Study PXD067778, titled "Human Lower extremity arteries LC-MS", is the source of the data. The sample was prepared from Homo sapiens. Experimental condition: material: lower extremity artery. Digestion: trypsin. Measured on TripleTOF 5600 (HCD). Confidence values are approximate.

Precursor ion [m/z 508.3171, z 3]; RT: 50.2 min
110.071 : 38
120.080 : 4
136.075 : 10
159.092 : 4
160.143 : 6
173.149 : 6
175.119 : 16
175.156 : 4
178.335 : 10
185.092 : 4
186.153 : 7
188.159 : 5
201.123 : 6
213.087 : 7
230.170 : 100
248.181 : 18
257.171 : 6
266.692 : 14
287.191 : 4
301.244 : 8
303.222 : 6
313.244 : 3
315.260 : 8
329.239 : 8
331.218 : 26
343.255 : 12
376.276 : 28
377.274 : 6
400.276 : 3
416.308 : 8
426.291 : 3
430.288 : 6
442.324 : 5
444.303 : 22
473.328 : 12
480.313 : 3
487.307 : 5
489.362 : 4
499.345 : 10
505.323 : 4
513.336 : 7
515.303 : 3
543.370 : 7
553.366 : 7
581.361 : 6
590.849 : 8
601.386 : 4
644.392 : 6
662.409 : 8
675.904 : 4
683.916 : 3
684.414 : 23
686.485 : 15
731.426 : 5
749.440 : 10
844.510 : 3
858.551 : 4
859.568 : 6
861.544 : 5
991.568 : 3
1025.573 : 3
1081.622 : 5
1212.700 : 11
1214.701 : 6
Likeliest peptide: [+229.1629]-IVGYSIEK[+229.1629]R (very strong, 99%)
Formula: C64[13C]8H121N15[15N]2O18
Calculated monoisotopic mass: 1521.9285 Da
Precursor error: +0.7 ppm
Bond coverage: 7 of 8
Protein: Titin (TTN, Q8WZ42)
Location: 28813-28821
Observed mass: 1521.929 Da
Stretches of unproven order: I6-E7
Peak identities:
110.071 : 38 [unassigned]
120.080 : 4 [unassigned]
136.075 : 10 [immonium Y]
159.092 : 4 [unassigned]
160.143 : 6 [unassigned]
173.149 : 6 [unassigned]
175.119 : 16 [y1]
175.156 : 4 [unassigned]
178.335 : 10 [unassigned]
185.092 : 4 [unassigned]
186.153 : 7 [unassigned]
188.159 : 5 [unassigned]
201.123 : 6 [unassigned]
213.087 : 7 [unassigned]
230.170 : 100 [intact tag]
248.181 : 18 [unassigned]
257.171 : 6 [unassigned]
266.692 : 14 [y2^2+]
287.191 : 4 [unassigned]
301.244 : 8 [unassigned]
303.222 : 6 [unassigned]
313.244 : 3 [unassigned]
315.260 : 8 [a1]
329.239 : 8 [unassigned]
331.218 : 26 [unassigned]
343.255 : 12 [b1]
376.276 : 28 [unassigned]
377.274 : 6 [unassigned]
400.276 : 3 [unassigned]
416.308 : 8 [unassigned]
426.291 : 3 [unassigned]
430.288 : 6 [unassigned]
442.324 : 5 [b2]
444.303 : 22 [unassigned]
473.328 : 12 [unassigned]
480.313 : 3 [unassigned]
487.307 : 5 [unassigned]
489.362 : 4 [unassigned]
499.345 : 10 [b3]
505.323 : 4 [unassigned]
513.336 : 7 [unassigned]
515.303 : 3 [unassigned]
543.370 : 7 [unassigned]
553.366 : 7 [unassigned]
581.361 : 6 [unassigned]
590.849 : 8 [y8^2+]
601.386 : 4 [unassigned]
644.392 : 6 [b4-H2O]
662.409 : 8 [b4]
675.904 : 4 [unassigned]
683.916 : 3 [unassigned]
684.414 : 23 [unassigned]
686.485 : 15 [unassigned]
731.426 : 5 [b5-H2O]
749.440 : 10 [b5]
844.510 : 3 [b6-H2O]
858.551 : 4 [unassigned]
859.568 : 6 [unassigned]
861.544 : 5 [y5]
991.568 : 3 [b7]
1025.573 : 3 [unassigned]
1081.622 : 5 [y7]
1212.700 : 11 [unassigned]
1214.701 : 6 [unassigned]